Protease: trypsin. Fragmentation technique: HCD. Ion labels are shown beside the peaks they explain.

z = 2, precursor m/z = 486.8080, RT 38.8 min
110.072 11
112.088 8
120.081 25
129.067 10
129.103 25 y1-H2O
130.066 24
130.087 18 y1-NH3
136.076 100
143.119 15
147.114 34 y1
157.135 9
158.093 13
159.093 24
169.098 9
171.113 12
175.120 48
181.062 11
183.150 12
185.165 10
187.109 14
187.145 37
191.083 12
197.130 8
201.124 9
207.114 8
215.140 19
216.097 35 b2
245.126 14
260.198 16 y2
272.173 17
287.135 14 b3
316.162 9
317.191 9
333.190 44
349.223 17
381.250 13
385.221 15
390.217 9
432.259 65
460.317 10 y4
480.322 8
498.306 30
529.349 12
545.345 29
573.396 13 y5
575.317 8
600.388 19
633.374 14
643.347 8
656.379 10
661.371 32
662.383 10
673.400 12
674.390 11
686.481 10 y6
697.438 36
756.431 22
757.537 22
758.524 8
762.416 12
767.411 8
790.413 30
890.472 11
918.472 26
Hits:
* SQAILTVLK: probable
Modified residues: none; Chemical formula: C44H81N11O13; Theoretical neutral mass: 971.6015 Da; Precursor mass error: -0.1 ppm; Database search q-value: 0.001; Order taken from the database: S1-Q2, T6-V7